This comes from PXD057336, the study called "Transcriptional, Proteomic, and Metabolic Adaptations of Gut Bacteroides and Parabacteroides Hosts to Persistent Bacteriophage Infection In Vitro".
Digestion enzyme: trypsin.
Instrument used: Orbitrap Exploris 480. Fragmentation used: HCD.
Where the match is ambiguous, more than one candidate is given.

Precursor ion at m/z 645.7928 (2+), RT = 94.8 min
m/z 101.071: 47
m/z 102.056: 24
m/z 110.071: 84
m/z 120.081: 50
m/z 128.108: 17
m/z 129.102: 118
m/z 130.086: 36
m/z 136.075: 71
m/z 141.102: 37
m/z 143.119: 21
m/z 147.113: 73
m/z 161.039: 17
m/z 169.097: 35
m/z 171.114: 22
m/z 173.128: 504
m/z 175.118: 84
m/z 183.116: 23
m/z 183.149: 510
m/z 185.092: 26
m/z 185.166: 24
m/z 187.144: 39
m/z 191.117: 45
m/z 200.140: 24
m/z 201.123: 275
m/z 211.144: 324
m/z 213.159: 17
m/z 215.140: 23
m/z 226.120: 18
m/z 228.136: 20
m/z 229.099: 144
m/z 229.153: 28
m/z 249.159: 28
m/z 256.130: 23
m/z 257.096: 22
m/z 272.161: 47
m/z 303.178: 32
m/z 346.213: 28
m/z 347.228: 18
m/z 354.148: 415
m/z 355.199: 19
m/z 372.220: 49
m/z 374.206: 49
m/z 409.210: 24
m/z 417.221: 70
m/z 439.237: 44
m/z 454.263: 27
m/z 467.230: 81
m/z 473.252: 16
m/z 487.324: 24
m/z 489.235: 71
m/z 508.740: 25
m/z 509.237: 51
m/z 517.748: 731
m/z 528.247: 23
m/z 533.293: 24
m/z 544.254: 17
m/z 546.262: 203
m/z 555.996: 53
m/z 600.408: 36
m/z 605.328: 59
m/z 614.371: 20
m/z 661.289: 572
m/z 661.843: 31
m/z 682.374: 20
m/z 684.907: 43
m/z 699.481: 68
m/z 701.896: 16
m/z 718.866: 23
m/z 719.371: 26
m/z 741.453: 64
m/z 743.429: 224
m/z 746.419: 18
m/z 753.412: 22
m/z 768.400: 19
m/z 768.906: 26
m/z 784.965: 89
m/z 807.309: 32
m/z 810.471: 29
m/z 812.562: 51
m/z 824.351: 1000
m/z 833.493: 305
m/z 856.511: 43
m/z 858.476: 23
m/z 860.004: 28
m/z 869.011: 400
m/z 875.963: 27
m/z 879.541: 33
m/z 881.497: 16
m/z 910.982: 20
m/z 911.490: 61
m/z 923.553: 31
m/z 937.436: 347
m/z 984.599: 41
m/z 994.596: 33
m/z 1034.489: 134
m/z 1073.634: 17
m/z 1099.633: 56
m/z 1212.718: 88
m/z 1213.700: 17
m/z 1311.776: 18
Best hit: C[+39.9949]IPLYDENQR 0.75
Fragment matches: 175.118 y1 +R | 303.178 y2 +Q | 417.221 y3 +N | 546.262 y4 +E | 661.289 y5 +D | 824.351 y6 +Y | 937.436 y7 +L | 1034.489 y8 +P | 517.748 y8^2+ | 257.096 b2 +C[+39.9949]I | 354.148 b3 +P | 467.230 b4 +L | 528.247 y4-H2O | 508.740 y8-H2O^2+ | 509.237 y8-NH3^2+ | 229.099 a2 | 439.237 a4 | 183.149 int. IP-CO | 211.144 int. IP | 374.206 int. PLY | 489.235 int. PLYD | 101.071 Imm-Q | 102.056 Imm-E | 136.075 Imm-Y